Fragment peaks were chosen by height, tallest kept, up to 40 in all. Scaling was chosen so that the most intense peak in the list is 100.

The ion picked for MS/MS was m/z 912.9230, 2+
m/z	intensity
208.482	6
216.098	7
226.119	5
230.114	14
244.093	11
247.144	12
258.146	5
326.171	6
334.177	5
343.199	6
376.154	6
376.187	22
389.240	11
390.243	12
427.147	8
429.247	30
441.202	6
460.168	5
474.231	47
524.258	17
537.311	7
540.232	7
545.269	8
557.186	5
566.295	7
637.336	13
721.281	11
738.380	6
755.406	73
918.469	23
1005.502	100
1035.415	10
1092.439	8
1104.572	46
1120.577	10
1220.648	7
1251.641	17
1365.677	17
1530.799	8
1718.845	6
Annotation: 474.23 y4, 545.27 y5 +A, 755.41 y7 +PL, 918.47 y8 +Y, 1005.50 y9 +S, 1104.57 y10 +V, 1251.64 y11 +F, 1365.68 y12 +N, 460.17 b4, 721.28 b6 +NF, 738.38 y7-17, 557.19 b5-17, 216.10 int TN, 244.09 int NE, 247.14 int FV, 334.18 int FVS
Leading candidate: DTNENFVSYPLAPSDR
Assignment confidence: 0.99
PTMs: none
Theoretical neutral mass: 1823.8326 Da
Mass error: -0.6 ppm
Bonds covered: 8 of 15
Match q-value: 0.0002
Residues the ladder does not order: D1-E4, P10-L11, P13-R16

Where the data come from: Sample source (organism): Saccharomyces cerevisiae. Sample conditions: material: affinity pull-down eluate. Enzyme: trypsin. These spectra were measured on Orbitrap Fusion Lumos. Peaks come from MaxQuant's processed lists, in which most multiply charged fragments are given as 1+.